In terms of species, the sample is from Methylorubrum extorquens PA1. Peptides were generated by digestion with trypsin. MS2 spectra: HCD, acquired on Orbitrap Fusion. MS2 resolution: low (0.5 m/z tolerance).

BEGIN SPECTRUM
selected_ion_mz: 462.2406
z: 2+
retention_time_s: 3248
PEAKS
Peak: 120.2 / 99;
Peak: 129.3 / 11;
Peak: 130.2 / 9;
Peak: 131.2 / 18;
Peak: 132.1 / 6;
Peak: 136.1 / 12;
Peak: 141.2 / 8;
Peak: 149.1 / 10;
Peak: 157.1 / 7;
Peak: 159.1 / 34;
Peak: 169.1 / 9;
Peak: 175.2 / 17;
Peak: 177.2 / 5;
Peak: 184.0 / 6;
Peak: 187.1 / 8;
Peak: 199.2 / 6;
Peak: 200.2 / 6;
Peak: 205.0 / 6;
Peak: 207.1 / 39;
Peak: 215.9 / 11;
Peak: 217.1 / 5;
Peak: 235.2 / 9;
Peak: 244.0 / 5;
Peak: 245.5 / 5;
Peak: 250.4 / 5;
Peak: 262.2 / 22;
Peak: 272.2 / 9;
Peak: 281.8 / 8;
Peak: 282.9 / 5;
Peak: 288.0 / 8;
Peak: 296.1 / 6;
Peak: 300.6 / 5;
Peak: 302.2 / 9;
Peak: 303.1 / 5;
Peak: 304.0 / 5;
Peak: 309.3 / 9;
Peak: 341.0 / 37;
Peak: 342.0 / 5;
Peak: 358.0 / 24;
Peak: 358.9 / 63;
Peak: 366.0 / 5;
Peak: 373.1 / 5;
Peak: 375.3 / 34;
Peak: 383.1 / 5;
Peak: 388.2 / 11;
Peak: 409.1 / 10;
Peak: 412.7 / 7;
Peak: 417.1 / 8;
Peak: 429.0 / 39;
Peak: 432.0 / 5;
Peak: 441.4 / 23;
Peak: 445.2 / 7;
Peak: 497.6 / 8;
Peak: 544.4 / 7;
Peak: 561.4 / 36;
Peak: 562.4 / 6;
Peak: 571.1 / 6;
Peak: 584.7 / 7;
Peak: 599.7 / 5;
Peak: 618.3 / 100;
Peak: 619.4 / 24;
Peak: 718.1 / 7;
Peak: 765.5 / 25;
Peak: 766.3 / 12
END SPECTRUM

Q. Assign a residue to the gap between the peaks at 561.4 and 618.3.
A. Taking the difference yields 56.9, in agreement with glycine (G), residue mass 57.0.

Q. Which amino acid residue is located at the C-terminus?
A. It is arginine (R).

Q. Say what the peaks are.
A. 618.3 (y5); 120.2 (imm F); 561.4 (y4); 375.3 (y3); 765.5 (y6); 619.4 (y5 iso1); 262.2 (y2); 131.2 (a2); 175.2 (y1); 766.3 (y6 iso1); 141.2 (b2-H2O); 544.4 (y4-NH3); 157.1 (y1-H2O); 562.4 (y4 iso1)

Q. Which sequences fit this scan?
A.
1) ASFGWISR	almost certain, 99%